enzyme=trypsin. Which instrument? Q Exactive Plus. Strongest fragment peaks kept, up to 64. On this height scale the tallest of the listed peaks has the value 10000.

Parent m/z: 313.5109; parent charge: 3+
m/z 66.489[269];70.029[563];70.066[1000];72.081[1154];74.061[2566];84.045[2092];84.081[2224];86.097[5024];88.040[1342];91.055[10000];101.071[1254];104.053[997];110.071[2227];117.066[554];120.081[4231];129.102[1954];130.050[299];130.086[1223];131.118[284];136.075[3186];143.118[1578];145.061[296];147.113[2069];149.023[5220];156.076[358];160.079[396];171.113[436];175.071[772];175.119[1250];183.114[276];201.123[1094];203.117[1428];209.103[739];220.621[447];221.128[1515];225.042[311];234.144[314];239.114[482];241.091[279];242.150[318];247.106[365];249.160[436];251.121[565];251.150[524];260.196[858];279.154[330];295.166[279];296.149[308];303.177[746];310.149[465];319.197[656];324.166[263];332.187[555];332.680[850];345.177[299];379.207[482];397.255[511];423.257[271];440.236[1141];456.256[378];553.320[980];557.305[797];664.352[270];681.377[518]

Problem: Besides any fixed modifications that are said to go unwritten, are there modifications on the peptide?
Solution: No, there is none to report.

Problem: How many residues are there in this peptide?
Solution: Peptide length = 8 residues.

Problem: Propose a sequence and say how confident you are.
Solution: SGLQIHQR
Certainty: 99%

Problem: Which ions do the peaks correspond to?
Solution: 175.119: y1 +R; 303.177: y2 +Q; 440.236: y3 +H; 220.621: y3^2+; 553.320: y4 +I; 681.377: y5 +Q; 145.061: b2 +SG; 664.352: y5-NH3; 332.680: y5-NH3^2+; 117.066: a2; 84.045: immonium Q-NH3; 86.097: immonium L/I; 101.071: immonium Q; 110.071: immonium H

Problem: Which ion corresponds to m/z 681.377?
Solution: At m/z 681.377 the ion is y5, which denotes the last 5 residues (QIHQR), charge 1+.

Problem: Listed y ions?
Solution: y1, y2, y3, y4 and y5.

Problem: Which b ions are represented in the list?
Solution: b2.